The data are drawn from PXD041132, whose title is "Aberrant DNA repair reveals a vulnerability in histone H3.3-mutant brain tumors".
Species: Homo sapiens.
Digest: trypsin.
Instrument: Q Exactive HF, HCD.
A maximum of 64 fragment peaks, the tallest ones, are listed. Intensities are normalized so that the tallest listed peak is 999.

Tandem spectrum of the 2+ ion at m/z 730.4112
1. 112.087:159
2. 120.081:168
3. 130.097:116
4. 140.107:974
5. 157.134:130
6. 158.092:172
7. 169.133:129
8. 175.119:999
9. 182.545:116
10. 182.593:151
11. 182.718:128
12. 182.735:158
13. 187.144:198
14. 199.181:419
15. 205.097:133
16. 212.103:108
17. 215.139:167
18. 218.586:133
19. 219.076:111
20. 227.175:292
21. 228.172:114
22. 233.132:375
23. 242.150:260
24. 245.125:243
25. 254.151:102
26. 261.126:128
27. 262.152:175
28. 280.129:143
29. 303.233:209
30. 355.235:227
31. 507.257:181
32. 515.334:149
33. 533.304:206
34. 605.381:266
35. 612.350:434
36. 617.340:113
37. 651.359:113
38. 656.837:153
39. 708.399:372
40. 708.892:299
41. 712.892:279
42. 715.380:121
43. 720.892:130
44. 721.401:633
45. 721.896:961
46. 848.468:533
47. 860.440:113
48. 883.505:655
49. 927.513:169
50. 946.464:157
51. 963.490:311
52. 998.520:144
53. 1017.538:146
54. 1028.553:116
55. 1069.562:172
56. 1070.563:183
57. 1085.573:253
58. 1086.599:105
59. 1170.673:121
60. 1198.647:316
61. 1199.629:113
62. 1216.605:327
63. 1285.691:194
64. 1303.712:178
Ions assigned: 175.12 y1, 721.90 precursor-NH3++, 721.40 precursor-H2O++, 848.47 y7, 612.35 b5, 199.18 a2, 1216.61 y10-NH3, 1198.65 b10, 963.49 y8, 227.18 b2, 1085.57 b9, 245.13 y2-NH3, 533.30 y5, 1285.69 b11, 262.15 y2, 158.09 y1-NH3, 927.51 b7, 112.09 imm R-NH3, 946.46 y8-NH3, 1170.67 a10, 1028.55 b8
Sequences that fit:
1. LLNRDMK(prop)TGLSR [90%]
Chemical formula: C61H110N20O19S
Monoisotopic mass: 1458.7977 Da
Error: +7.0 ppm
Intensity explained: 46%
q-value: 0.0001
Protein: Mitochondrial dynamics protein MIEF1 (MIEF1, Q9NQG6)